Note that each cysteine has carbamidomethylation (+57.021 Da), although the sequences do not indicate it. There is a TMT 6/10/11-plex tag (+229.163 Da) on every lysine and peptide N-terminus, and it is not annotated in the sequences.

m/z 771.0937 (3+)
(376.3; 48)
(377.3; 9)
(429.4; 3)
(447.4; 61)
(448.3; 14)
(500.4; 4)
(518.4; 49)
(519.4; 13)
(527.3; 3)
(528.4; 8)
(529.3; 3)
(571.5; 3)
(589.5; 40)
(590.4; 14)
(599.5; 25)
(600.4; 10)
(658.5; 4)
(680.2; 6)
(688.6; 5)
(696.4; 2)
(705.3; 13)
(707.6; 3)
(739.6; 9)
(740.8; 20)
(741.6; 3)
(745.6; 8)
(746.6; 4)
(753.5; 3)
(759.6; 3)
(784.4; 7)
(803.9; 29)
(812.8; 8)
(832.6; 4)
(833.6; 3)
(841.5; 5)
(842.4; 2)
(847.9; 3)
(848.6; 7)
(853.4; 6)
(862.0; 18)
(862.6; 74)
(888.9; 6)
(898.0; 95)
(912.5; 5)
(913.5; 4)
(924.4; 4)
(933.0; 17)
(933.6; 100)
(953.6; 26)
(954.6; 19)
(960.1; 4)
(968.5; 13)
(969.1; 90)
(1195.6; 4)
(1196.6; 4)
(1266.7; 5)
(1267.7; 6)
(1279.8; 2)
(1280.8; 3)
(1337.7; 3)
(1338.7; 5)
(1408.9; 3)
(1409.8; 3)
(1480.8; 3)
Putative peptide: GLQAPAGEPTQEASGVAAAK
ID confidence: almost certain, 99%
Modifications: only the fixed ones
Theoretical neutral mass: 2310.2585 Da
Intensity explained: 48%
Bonds covered: 12 of 19
Protein: ATP-binding cassette sub-family D member 1 (ABCD1, P33897)
Residues: 45-64
Species: Homo sapiens
What each peak is:
y(1): 376.3
y(1) 13C: 377.3
y(2)-H2O: 429.4
y(2): 447.4
y(2) 13C: 448.3
y(3): 518.4
y(3) 13C: 519.4
b(3): 528.4
b(3) 13C: 529.3
y(4): 589.5
y(4) 13C: 590.4
b(4): 599.5
b(4) 13C: 600.4
y(12)(2+): 680.2
y(5): 688.6
b(12)(2+): 705.3
a(6): 739.6
b(13)(2+): 740.8
y(6): 745.6
y(6) 13C: 746.6
b(15)(2+): 812.8
y(7): 832.6
b(16)(2+): 862.0
b(18)(2+): 933.0
b(8): 953.6
b(8) 13C: 954.6
b(19)(2+): 968.5
b(11): 1279.8
b(12): 1408.9

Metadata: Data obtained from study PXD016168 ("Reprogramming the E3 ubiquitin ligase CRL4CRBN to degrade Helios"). The sample originates from Homo sapiens. Recorded for this sample: run type: fraction series; strain: Jurkat; material: cells; health: T-cell acute lymphoblastic leukemia cell line; time: 4 hours; tmt channels: vehicle (DMSO) x3, ALV1 1 µM, ALV2 1 µM; fraction: 11. The enzyme used for digestion was trypsin. Mass spectrometer: Orbitrap Fusion Lumos. Fragmentation method: CID. Low-resolution MS/MS; allow 0.5 m/z on fragment masses.